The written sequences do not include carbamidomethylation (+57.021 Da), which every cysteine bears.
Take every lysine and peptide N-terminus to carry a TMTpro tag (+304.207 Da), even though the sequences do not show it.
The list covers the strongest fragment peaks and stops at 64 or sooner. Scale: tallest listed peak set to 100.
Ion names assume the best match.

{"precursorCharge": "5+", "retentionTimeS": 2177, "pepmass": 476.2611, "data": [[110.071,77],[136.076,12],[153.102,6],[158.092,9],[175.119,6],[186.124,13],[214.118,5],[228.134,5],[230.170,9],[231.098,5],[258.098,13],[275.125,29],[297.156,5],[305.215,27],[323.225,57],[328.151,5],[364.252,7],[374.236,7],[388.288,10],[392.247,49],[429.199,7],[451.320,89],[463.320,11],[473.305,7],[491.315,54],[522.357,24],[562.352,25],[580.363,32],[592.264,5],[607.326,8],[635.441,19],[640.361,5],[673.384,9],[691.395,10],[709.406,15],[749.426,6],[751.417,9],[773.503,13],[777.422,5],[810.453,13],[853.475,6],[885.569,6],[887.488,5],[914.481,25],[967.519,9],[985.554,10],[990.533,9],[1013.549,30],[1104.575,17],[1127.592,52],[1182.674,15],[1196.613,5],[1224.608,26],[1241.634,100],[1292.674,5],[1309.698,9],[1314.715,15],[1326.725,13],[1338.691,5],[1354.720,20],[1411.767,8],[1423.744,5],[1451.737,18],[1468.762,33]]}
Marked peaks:
  451.320 y1
  580.363 y2
  709.406 y3
  810.453 y4
  751.417 b4
  914.481 b5
  1013.549 b6
  1127.592 b7
  1241.634 b8
  1354.720 b9
  1468.762 b10
  562.352 y2-H2O
  691.395 y3-H2O
  1224.608 b8-NH3
  1451.737 b10-NH3
  985.554 a6
  1326.725 a9
  186.124 int(VN-CO)
  214.118 int(VN)
  228.134 int(NL)
  231.098 int(TE)
  110.071 imm(H)
  136.076 imm(Y)
  305.215 whole tag
Plausible peptides: {"HHATYVNNLNVTEEK": "99%"}
Modified residues: only the fixed ones | Formula: C92[13C]14H167N25[15N]4O32 | Bond coverage: 11 of 14 | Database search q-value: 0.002 | Order taken from the database: H1-T4

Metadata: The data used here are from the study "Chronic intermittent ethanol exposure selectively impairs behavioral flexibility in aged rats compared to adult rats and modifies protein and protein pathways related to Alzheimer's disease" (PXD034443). Taxonomy: Rattus norvegicus. The sample: material: hippocampus; time: young adult (8 weeks old at start); tmt mix: ethanol gavage and water gavage rats; fraction: 10. The protease here was trypsin. Spectra were acquired on Q Exactive HF.